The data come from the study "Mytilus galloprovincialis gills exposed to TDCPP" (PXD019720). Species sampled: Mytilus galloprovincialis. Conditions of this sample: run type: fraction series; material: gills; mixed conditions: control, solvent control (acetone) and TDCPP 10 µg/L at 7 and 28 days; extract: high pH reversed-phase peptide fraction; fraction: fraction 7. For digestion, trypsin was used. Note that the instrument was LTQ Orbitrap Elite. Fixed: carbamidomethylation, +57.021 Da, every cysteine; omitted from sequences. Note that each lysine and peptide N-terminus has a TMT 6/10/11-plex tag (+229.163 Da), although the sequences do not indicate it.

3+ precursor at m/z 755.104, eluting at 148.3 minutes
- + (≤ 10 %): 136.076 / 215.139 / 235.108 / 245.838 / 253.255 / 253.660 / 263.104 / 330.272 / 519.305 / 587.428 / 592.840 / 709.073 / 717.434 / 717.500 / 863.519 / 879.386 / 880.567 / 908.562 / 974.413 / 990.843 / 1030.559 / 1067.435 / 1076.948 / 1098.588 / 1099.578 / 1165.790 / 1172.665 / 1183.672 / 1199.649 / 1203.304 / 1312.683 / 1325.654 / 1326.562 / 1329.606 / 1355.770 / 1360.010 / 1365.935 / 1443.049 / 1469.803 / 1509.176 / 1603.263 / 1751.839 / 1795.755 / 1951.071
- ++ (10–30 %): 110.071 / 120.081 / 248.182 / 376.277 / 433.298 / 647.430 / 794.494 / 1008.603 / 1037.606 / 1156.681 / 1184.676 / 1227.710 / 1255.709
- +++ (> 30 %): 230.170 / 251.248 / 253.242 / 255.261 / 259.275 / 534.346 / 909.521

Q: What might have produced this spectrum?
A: KGTYEFAVN(deam)FITGK
Match confidence: 99%

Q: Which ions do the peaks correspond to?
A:
- 230.17: cleaved tag
- 534.35: y3
- 909.52: y6
- 647.43: y4
- 794.49: y5
- 1037.61: b5
- 1255.71: b7
- 433.30: y2
- 1184.68: b6
- 1008.60: y7
- 120.08: immonium F
- 1156.68: a6
- 376.28: y1
- 1227.71: a7
- 587.43: b1
- 136.08: immonium Y
- 1469.80: b9
- 592.84: b6 2+
- 880.57: a4
- 519.31: b5 2+
- 908.56: b4
- 717.50: a3

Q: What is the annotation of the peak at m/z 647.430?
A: m/z 647.430 represents y4, namely the last 4 residues (ITGK), charge 1+.

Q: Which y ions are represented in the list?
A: y1, y2, y3, y4, y5, y6 and y7.